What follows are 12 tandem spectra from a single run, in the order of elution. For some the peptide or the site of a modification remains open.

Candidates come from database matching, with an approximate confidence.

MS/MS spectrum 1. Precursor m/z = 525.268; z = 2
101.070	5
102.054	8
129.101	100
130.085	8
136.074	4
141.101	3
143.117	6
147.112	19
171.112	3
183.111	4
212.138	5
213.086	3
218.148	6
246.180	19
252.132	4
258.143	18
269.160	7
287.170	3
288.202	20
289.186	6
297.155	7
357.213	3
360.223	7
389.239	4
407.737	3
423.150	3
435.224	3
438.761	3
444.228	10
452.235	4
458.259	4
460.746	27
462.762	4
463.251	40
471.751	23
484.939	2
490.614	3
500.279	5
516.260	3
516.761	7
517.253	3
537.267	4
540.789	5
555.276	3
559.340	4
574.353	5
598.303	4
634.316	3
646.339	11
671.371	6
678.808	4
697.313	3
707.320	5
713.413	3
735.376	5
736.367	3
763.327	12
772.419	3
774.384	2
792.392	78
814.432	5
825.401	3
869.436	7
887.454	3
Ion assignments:
mz,ion
147.112,y1 +K
218.148,y2 +A
289.186,y3 +A
360.223,y4 +A
574.353,y6 +TI
735.376,y7 +C[+58.0055]
792.392,y8 +G
258.143,b2 +AK[+58.0055]
129.101,y1-H2O
130.085,y1-NH3
774.384,y8-H2O
297.155,b3-H2O
287.170,a3
516.260,prec-H2O²⁺
516.761,prec-NH3²⁺
357.213,int. TIAA
Hits: {"AK[+58.0055]GC[+58.0055]TIAAAK": 0.30}
Neutral mass: 1048.521 Da

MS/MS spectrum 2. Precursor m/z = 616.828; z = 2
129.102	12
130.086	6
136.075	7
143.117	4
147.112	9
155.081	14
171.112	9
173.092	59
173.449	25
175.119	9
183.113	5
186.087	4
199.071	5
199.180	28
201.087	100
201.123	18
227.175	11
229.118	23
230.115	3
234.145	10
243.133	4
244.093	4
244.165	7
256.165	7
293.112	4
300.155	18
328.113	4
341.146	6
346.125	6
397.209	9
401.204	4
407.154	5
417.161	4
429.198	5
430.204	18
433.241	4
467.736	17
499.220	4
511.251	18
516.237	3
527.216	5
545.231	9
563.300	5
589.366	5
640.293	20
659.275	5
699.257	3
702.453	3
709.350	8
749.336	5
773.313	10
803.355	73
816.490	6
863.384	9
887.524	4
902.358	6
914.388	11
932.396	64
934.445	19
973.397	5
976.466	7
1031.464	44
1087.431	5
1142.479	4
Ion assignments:
mz,ion
147.112,y1 +K
589.366,y5
702.453,y6 +I
816.490,y7 +N
887.524,y8 +A
346.125,b3 +[Formyl]-STE
417.161,b4 +A
129.102,y1-H2O
130.086,y1-NH3
199.071,b2-H2O
328.113,b3-H2O
Hits: {"[Formyl]-STEANISNIKK": 0.25, "S[Formyl]TEANISNIKK": 0.10}
Localization is not certain.
Neutral mass: 1231.641 Da

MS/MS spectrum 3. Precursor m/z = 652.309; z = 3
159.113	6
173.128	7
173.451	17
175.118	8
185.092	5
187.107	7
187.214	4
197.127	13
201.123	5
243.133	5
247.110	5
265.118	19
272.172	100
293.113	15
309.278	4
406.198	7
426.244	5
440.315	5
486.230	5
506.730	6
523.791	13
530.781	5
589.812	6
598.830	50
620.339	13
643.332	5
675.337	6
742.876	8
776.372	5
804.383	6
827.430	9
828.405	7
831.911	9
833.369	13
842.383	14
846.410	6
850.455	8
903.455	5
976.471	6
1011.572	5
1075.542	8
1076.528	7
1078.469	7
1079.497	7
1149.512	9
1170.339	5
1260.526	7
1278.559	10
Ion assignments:
mz,ion
175.118,y1 +R
272.172,y2 +P
675.337,y12²⁺
831.911,y15²⁺ +IEA
293.113,b2 +EY
406.198,b3 +I
842.383,b15²⁺
846.410,y8-NH3
833.369,b15-H2O²⁺
265.118,a2
Hits: {"EYIEAGK[Carboxymethyl]DQSGKGFDPR": 0.25, "EYIEAGKDQSGK[Carboxymethyl]GFDPR": 0.15}
Localization is not certain.
Neutral mass: 1953.905 Da

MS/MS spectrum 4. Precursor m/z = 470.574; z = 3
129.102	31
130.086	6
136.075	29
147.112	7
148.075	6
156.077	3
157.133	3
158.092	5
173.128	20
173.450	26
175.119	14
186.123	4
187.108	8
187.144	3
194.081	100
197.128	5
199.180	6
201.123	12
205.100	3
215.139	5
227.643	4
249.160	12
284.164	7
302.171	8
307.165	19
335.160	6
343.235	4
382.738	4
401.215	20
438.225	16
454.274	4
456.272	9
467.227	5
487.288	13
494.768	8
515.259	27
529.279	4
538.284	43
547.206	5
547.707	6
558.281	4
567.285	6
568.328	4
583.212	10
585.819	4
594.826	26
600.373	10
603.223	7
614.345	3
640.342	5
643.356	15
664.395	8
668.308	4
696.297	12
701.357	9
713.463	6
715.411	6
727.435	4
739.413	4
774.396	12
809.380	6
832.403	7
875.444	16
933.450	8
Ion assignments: none
Hits: not identified
Neutral mass: 1408.700 Da

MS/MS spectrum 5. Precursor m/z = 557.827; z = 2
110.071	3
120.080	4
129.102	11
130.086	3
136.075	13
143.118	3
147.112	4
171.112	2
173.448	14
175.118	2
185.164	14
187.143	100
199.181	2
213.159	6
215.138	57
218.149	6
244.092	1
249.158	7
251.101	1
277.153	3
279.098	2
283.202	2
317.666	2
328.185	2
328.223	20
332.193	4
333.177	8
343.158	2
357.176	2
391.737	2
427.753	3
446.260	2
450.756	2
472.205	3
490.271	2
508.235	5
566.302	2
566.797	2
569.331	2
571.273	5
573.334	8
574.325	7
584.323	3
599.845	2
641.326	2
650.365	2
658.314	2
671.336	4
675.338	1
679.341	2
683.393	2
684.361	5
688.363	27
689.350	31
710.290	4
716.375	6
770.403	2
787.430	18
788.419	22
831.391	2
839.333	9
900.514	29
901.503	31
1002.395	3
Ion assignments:
mz,ion
147.112,y1 +K
218.149,y2 +A
333.177,y3 +N[Deamidated]
446.260,y4 +L
574.325,y6 +GA
688.363,y7 +N
787.430,y8 +V
900.514,y9 +L
450.756,y9²⁺
215.138,b2 +TI
328.223,b3 +L
129.102,y1-H2O
130.086,y1-NH3
671.336,y7-NH3
770.403,y8-NH3
187.143,a2
185.164,int. LV-CO
213.159,int. LV
357.176,int. GALN[Deamidated]
Hits: {"TILVNGALN[Deamidated]AK": 0.80, "TILVN[Deamidated]GALNAK": 0.15}
Localization is not certain.
Neutral mass: 1113.639 Da

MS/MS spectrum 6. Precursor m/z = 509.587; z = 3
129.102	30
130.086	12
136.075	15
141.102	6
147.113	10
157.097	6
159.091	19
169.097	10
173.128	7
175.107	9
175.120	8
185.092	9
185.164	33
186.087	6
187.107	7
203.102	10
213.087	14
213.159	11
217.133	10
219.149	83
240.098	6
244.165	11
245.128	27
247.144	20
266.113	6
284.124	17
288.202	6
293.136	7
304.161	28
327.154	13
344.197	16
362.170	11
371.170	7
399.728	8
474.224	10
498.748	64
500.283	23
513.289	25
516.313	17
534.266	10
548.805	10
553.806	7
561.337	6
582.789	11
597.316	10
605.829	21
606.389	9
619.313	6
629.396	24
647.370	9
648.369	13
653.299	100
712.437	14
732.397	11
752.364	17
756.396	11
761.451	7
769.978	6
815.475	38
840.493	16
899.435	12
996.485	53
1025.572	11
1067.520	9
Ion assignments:
mz,ion
175.120,y1 +R
304.161,y2 +E
653.299,y5 +PHD
327.154,y5²⁺
752.364,y6 +V
899.435,y7 +F
996.485,y8 +P
498.748,y8²⁺
1067.520,y9 +A
534.266,y9²⁺
582.789,y10²⁺ +P
247.144,b2 +FV
362.170,b3 +D
219.149,a2
141.102,int. PA-CO
169.097,int. PA
185.092,int. DP-CO
213.087,int. DP
217.133,int. PF-CO
245.128,int. PF
284.124,int. DPA
344.197,int. PFV
Hits: {"FVDPAPFVPHDER with an M+1 precursor": 0.99}
Bonds covered: 9 of 12
Neutral mass: 1525.739 Da (M+1 peak)

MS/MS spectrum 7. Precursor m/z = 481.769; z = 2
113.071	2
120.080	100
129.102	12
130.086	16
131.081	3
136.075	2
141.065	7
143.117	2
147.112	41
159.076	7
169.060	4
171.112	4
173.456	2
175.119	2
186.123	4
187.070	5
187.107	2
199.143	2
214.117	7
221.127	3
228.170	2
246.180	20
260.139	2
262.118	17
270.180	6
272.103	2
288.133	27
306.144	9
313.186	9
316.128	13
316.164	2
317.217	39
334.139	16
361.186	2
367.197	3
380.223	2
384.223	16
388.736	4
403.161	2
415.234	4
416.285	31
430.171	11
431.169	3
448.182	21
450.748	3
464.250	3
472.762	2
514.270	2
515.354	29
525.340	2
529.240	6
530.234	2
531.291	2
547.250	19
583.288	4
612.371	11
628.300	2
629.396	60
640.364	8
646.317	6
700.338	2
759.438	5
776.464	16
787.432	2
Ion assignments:
mz,ion
147.112,y1 +K
246.180,y2 +V
317.217,y3 +A
416.285,y4 +V
515.354,y5 +V
629.396,y6 +N
776.464,y7 +F
388.736,y7²⁺
187.070,b2 +[Formyl]-GT
334.139,b3 +F
448.182,b4 +N
547.250,b5 +V
646.317,b6 +V
129.102,y1-H2O
130.086,y1-NH3
228.170,y2-H2O
612.371,y6-NH3
759.438,y7-NH3
380.223,y7-NH3²⁺
169.060,b2-H2O
316.128,b3-H2O
430.171,b4-H2O
529.240,b5-H2O
159.076,a2
306.144,a3
472.762,prec-H2O²⁺
143.117,int. VA-CO
171.112,int. VA
186.123,int. NV-CO
199.143,int. VV
214.117,int. NV
262.118,int. FN
270.180,int. VVA
313.186,int. NVV
361.186,int. FNV
384.223,int. NVVA
120.080,F immonium
Hits: {"[Formyl]-GTFNVVAVK": 0.85, "GT[Formyl]FNVVAVK": 0.05}
Localization is not certain.
Bonds covered: 7 of 8
Neutral mass: 961.523 Da

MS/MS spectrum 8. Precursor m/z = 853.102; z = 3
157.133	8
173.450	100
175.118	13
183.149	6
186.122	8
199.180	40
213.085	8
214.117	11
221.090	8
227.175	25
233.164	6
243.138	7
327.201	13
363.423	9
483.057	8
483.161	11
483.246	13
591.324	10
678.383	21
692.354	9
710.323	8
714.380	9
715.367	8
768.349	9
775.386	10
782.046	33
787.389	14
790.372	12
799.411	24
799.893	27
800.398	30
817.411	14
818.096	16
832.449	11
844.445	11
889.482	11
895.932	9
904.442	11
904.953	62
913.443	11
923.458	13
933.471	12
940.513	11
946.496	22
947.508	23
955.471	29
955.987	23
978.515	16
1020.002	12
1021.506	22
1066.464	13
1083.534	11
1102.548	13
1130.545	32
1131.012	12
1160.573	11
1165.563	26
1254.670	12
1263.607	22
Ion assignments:
mz,ion
678.383,y6
978.515,y9 +DGK
1254.670,y11 +YL
904.953,y17²⁺
955.471,y18²⁺ +T
1020.002,y19²⁺ +E
1165.563,y22²⁺ +AGY
227.175,b2 +IL
199.180,a2
214.117,int. GGV
Hits: {"ILAGYETPDEGGVYLDGKPLSAYK with an M+1 precursor": 0.90}
Bonds covered: 7 of 23
Neutral mass: 2556.284 Da (M+1 peak)

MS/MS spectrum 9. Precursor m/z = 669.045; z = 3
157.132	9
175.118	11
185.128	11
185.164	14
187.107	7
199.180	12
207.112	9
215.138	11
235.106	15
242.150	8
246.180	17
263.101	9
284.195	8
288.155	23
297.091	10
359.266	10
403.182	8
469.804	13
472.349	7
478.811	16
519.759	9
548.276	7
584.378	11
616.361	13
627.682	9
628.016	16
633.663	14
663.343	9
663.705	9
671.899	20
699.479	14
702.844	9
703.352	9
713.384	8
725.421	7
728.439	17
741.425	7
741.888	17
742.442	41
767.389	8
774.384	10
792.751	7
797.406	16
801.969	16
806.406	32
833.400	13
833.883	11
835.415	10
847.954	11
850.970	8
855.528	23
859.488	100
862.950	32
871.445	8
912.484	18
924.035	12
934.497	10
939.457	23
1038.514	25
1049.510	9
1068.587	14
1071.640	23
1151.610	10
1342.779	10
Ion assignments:
mz,ion
246.180,y2 +VK
359.266,y3 +L
472.349,y4 +I
699.479,y6 +NI
478.811,y8²⁺ +EK
1071.640,y9 +D
1342.779,y12 +TAV
671.899,y12²⁺
728.439,y13²⁺ +I
801.969,y14²⁺ +F
859.488,y15²⁺ +D
288.155,b2 +TK[Carboxymethyl]
403.182,b3 +D
663.343,b5 +FI
835.415,b7 +TA
934.497,b8 +V
1049.510,b9 +D
767.389,b13²⁺
469.804,y8-H2O²⁺
850.970,y15-NH3²⁺
Hits: {"TK[Carboxymethyl]DFITAVDEKNIILVK": 0.75}
Neutral mass: 2004.113 Da

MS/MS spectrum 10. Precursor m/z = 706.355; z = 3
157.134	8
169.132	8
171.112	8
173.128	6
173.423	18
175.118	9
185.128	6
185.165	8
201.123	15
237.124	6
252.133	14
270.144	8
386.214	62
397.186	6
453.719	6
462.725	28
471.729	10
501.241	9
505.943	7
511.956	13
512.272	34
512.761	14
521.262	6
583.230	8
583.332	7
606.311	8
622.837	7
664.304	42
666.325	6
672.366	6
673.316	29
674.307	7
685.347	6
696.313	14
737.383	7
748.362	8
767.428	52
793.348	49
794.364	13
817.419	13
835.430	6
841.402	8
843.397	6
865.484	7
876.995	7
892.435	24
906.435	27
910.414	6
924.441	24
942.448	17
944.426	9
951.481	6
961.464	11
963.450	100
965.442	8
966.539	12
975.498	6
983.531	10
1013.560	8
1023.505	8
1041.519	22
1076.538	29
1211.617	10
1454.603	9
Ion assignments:
mz,ion
175.118,y1 +R
386.214,y3 +PN
501.241,y4 +D
664.304,y5 +Y
793.348,y6 +E
906.435,y7 +I
453.719,y7²⁺
963.450,y8 +G
1076.538,y9 +I
673.316,b6
841.402,b8 +PA
942.448,b9 +T
471.729,b9²⁺
1041.519,b10 +V
521.262,b10²⁺
1211.617,b12 +IG
606.311,b12²⁺
924.441,b9-H2O
462.725,b9-H2O²⁺
1023.505,b10-H2O
171.112,int. GI
173.128,int. TV-CO
201.123,int. TV
252.133,int. PAT-H2O
270.144,int. PAT
Hits: {"NSK[Carboxymethyl]DGIPATVIGIEYDPNR": 0.70}
Neutral mass: 2116.043 Da

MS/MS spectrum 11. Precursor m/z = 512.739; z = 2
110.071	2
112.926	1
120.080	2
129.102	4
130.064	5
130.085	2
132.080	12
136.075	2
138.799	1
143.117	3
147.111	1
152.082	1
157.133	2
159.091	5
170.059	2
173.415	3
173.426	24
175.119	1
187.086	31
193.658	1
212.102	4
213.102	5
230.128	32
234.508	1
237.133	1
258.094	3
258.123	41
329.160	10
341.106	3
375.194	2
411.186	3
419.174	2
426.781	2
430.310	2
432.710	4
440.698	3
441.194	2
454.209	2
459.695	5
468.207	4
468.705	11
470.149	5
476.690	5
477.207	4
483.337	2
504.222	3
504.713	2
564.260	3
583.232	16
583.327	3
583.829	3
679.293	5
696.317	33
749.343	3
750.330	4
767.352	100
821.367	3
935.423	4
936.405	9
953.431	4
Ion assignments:
mz,ion
341.106,y3 +D[Cation:Na]NA
470.149,y4 +E
583.232,y5 +L
696.317,y6 +L
767.352,y7 +A
953.431,y8 +W
258.123,b2 +AW
329.160,b3 +A
935.423,b8
679.293,y6-NH3
749.343,y7-H2O
750.330,y7-NH3
936.405,y8-NH3
230.128,a2
504.222,prec-NH3²⁺
159.091,W immonium
Hits: {"AWALLEDNA + a sodium ion in place of a proton (+21.982 Da) (site open)": 0.90}
Neutral mass: 1023.463 Da

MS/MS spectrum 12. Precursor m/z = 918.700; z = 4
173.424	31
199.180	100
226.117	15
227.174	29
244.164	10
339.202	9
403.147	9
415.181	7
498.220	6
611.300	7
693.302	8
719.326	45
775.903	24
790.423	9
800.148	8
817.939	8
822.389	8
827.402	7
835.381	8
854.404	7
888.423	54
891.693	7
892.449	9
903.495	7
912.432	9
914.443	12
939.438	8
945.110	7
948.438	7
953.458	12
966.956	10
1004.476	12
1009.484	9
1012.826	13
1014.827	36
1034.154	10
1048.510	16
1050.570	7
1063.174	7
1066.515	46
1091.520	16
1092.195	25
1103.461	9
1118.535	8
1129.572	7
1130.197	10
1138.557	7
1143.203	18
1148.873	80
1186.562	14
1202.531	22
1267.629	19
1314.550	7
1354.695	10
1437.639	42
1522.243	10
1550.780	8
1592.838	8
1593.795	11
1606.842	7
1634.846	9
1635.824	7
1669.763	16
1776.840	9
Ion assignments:
mz,ion
693.302,y5
1437.639,y11
719.326,y11²⁺
888.423,y14²⁺ +PQL
1009.484,y16²⁺ +IE
1014.827,y25³⁺
1048.510,y26³⁺ +T
1091.520,y27³⁺ +E
1148.873,y29³⁺ +GD
1186.562,y30³⁺ +I
227.174,b2 +II
827.402,b15²⁺
611.300,b6-H2O
1635.824,b15-H2O
199.180,a2
226.117,int. PQ
339.202,int. PQL
403.147,int. GDET
415.181,int. IGDE
Hits: {"IIGDETPITC[+58.0055]RPADLIEPQLPQFEKDC[+58.0055]AQWK with an M+1 precursor": 0.90}
Neutral mass: 3670.771 Da (M+1 peak)

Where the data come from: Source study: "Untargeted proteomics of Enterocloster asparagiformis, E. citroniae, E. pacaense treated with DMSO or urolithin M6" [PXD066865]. Anaerobic cultures treated 4 h with 50 µM urolithin M6 or DMSO; cells pelleted, PBS-washed, sonicated in Tris/NaCl lysis buffer with protease inhibitors; soluble proteins analysed by untargeted LC-MS/MS on an Orbitrap Fusion. Conditions of this sample: material: cell lysate; treatment: vehicle (DMSO); time: 4 h. Proteins were cut into peptides with trypsin. The measurements were made on Orbitrap Fusion.